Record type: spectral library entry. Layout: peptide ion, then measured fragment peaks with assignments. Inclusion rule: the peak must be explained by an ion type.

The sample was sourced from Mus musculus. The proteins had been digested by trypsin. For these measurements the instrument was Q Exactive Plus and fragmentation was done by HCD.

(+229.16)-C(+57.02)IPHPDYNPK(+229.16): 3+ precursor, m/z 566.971
110.071 (13) immonium H
136.075 (6) immonium Y
185.091 (12) int. PD-CO
207.123 (15) int. PH-CO
213.086 (40) int. PD
230.169 (29) cleaved tag
235.118 (6) int. PH
237.167 (5) y2^2
362.205 (9) a1
369.200 (14) b4^2
376.149 (11) int. PDY
376.274 (27) y1
390.199 (48) b1
473.327 (100) y2
475.240 (18) b6^2
475.288 (19) a2
481.759 (6) y6^2
490.191 (8) int. PDYN
503.283 (81) b2
587.370 (10) y3
600.336 (6) b3
613.794 (4) b8^2
709.399 (15) a4
737.393 (23) b4
750.432 (14) y4
865.459 (8) y5
962.509 (11) y6
Estimated confidence: confident

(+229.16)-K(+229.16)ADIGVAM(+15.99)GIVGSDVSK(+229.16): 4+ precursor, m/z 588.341
157.096 (6) int. GV
187.107 (9) int. VS
205.063 (6) int. M(+15.99)G
219.079 (6) int. AM(+15.99)
230.169 (56) cleaved tag
359.154 (7) int. VGSD
376.274 (54) y1
387.247 (31) b3^2
463.305 (100) y2
472.300 (37) b5^2
521.834 (65) b6^2
557.352 (90) b7^2
562.373 (29) y3
630.869 (37) b8^2
659.380 (78) b9^2
677.400 (13) y4
715.921 (16) b10^2
764.430 (7) y5
821.451 (24) y6
920.519 (10) y7
1042.657 (6) b6
Estimated confidence: confident

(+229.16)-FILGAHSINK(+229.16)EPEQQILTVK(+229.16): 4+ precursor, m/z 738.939
110.071 (100) immonium H
230.170 (59) cleaved tag
355.160 (9) int. PEQ
376.275 (57) y1
377.238 (12) b1
434.764 (21) b6^2
469.275 (19) b7-H2O^2
475.342 (33) y2
478.280 (26) b7^2
490.321 (11) b2
556.998 (13) b11^3
557.332 (15) b11^3+i
576.390 (56) y3
603.404 (8) b3
632.363 (10) b13^3
660.426 (22) b4
675.049 (12) b14^3
675.380 (23) b14^3+i
689.474 (47) y4
717.734 (24) b15^3
731.463 (42) b5
802.556 (12) y5
834.992 (18) b11^2
Estimated confidence: confident

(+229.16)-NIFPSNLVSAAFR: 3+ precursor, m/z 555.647
120.081 (100) immonium F
158.092 (13) y1-NH3
159.076 (8) int. SA
175.118 (39) y1
230.113 (12) int. SAA
230.169 (25) cleaved tag
281.123 (17) int. PSN-H2O
299.134 (14) int. PSN
305.159 (18) y2-NH3
344.212 (45) b1
376.196 (10) y3-NH3
393.223 (9) y3
429.300 (26) a2
457.295 (85) b2
464.260 (15) y4
551.291 (87) y5
576.369 (10) a3
604.363 (96) b3
650.359 (50) y6
763.442 (9) y7
770.436 (11) b5-H2O
788.446 (10) b5
902.489 (38) b6
Estimated confidence: confident

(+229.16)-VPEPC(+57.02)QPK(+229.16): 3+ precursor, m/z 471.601
101.071 (15) immonium Q
133.042 (7) immonium C(cam)
230.095 (14) int. PC(+57.02)-CO
230.169 (79) cleaved tag
237.166 (22) y2^2
258.089 (11) int. PC(+57.02)
289.095 (6) int. C(+57.02)Q
301.242 (22) a1
329.237 (80) b1
376.274 (62) y1
386.148 (5) int. PC(+57.02)Q
473.326 (95) y2
527.335 (13) a3
555.331 (100) b3
584.357 (14) y3-NH3
Estimated confidence: confident

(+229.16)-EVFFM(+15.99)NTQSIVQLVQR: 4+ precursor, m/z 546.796
101.071 (21) immonium Q
120.081 (100) immonium F
175.118 (52) y1
198.087 (18) int. NT-H2O
216.097 (17) int. NT
228.133 (23) int. VQ
230.113 (10) int. TQ
230.169 (19) cleaved tag
262.084 (10) int. M(+15.99)N
286.150 (21) y2-NH3
303.176 (30) y2
341.217 (11) int. IVQ
359.211 (23) b1
402.244 (49) y3
430.285 (18) a2
458.279 (59) b2
515.328 (64) y4
577.353 (10) a3
605.347 (78) b3
626.359 (23) y5-NH3
643.386 (58) y5
724.421 (10) a4
742.453 (33) y6
752.415 (60) b4
835.450 (9) b5-CH4SO
899.450 (22) b5
Estimated confidence: confident